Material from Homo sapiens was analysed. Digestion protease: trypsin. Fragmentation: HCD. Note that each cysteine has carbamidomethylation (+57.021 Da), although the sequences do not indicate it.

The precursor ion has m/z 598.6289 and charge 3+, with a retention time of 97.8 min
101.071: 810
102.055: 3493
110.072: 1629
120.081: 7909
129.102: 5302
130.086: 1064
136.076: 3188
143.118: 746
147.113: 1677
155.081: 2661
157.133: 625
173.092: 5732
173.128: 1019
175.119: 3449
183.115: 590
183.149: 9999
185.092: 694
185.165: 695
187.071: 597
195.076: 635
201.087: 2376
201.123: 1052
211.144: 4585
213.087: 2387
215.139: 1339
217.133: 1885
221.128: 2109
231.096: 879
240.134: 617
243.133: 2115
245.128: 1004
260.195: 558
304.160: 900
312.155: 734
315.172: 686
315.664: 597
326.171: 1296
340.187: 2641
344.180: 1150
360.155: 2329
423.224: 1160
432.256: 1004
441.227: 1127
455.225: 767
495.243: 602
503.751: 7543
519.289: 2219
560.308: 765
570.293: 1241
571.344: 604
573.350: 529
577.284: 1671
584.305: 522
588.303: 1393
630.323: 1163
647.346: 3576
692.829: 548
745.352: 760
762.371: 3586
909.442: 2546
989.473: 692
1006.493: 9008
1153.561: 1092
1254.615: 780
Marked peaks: 175.119 = y1 +R; 304.160 = y2 +E; 432.256 = y3 +K; 519.289 = y4 +S; 647.346 = y5 +Q; 762.371 = y6 +D; 909.442 = y7 +F; 455.225 = y7++; 1006.493 = y8 +P; 503.751 = y8++; 1153.561 = y9 +F; 577.284 = y9++; 1254.615 = y10 +T; 201.087 = b2 +AE; 630.323 = y5-NH3; 315.172 = y5-H2O++; 315.664 = y5-NH3++; 745.352 = y6-NH3; 989.473 = y8-NH3; 173.092 = a2; 183.149 = int(PL-CO); 211.144 = int(PL); 213.087 = int(ET-H2O); 215.139 = int(LE-CO); 217.133 = int(FP-CO); 231.096 = int(ET); 243.133 = int(LE); 245.128 = int(FP); 326.171 = int(LET-H2O); 340.187 = int(EPL); 344.180 = int(LET); 360.155 = int(PFD); 588.303 = int(PLETF); 101.071 = imm Q; 102.055 = imm E; 120.081 = imm F
Putative peptide: AEPLETFPFDQSKER
Est. probability: 0.99
Calculated mass: 1792.8632 Da
Bonds covered: 11 of 14
Protein match: Sulfide:quinone oxidoreductase, mitochondrial (SQOR, Q9Y6N5)
Protein's organism: Homo sapiens
Neutral mass: 1792.865 Da
Residues the ladder does not order: A1-E2, P3-E5